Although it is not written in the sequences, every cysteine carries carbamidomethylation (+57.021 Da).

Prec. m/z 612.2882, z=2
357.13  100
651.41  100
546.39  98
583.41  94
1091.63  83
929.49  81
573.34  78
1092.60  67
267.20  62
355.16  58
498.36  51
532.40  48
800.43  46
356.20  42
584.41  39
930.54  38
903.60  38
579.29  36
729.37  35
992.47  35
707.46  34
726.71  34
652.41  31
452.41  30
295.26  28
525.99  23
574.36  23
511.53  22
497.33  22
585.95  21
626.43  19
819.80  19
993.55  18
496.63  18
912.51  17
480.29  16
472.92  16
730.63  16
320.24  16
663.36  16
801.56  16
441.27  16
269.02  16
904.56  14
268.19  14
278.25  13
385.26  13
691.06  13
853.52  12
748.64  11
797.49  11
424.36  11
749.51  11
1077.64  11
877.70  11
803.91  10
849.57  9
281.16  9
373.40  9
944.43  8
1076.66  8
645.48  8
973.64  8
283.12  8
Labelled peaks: 573.34 -> y5, 729.37 -> y6 +R, 800.43 -> y7 +A, 929.49 -> y8 +E, 1076.66 -> y9 +F, 295.26 -> b2 +FF, 424.36 -> b3 +E, 651.41 -> b5 +AR, 992.47 -> b8 +PED, 1091.63 -> b9 +V, 546.39 -> b9²⁺, 912.51 -> y8-NH3, 267.20 -> a2, 574.36 -> y5 iso1, 652.41 -> b5 iso1, 801.56 -> y7 iso1, 930.54 -> y8 iso1, 993.55 -> b8 iso1, 1092.60 -> b9 iso1
Candidates:
#1 FFEARPEDVN: very strong, 99%
Modifications: none | Elemental formula: C55H78N14O18 | Calculated monoisotopic mass: 1222.5619 Da | Cleavages seen: 7 of 9 | Protein match: SH3 and PX domain-containing protein 2A (SH3PXD2A, Q5TCZ1) | Location: 120-129 | Protein's organism: Homo sapiens | Observed mass: 1222.562 Da | Peptide ends: one end was not made by the enzyme | Residues whose order the peaks leave open: P6-D8

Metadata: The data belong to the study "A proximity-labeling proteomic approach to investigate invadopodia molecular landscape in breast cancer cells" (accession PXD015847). The biological source of the sample is Homo sapiens. The sample: strain: MDA-MB-231; material: cells; extract: avidin pulldown of biotinylated proteins. Enzymatic digestion was performed using trypsin. Instrument = LTQ Orbitrap Velos. The fragment scans are low resolution (about ±0.5 m/z).